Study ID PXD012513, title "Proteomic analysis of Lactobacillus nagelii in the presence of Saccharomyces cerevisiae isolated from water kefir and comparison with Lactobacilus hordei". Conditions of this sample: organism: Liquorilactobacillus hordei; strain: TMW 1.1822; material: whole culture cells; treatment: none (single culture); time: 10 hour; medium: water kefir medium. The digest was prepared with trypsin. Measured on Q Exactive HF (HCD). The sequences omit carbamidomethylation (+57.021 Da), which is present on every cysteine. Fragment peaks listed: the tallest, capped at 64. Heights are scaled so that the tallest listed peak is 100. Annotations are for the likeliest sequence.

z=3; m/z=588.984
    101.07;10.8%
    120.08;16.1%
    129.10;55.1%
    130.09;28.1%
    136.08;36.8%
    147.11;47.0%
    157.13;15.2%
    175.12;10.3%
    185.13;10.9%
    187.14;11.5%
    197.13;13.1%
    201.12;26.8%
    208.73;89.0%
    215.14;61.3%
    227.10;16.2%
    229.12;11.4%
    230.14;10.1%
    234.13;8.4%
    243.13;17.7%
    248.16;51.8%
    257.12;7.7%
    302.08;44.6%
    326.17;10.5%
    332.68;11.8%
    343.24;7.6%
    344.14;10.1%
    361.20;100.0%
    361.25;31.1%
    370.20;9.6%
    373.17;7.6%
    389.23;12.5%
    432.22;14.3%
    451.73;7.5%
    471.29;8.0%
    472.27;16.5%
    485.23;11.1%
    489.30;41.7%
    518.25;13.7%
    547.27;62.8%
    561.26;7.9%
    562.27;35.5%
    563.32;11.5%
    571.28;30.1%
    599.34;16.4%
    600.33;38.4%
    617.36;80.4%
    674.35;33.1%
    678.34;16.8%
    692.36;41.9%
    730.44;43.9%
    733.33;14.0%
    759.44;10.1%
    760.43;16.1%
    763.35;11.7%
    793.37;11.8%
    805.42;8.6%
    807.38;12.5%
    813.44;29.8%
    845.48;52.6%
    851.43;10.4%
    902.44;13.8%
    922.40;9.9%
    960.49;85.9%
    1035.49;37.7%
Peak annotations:
147.11	y1
248.16	y2
361.25	y3
489.30	y4
617.36	y5
730.44	y6
845.48	y7
960.49	y8
243.13	b2
692.36	b6
1035.49	b9
518.25	b9++
129.10	y1-H2O
130.09	y1-NH3
471.29	y4-H2O
472.27	y4-NH3
599.34	y5-H2O
600.33	y5-NH3
674.35	b6-H2O
215.14	a2
343.24	a3
201.12	internal LD-CO
229.12	internal LD
257.12	internal QQ
344.14	internal LDD
485.23	internal DLQQ
101.07	imm(Q)
136.08	imm(Y)
Top hit: IEKGYTLDDLQQITK [very strong, 99%]
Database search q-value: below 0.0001
Order taken from the database: I1-E2, K3-T6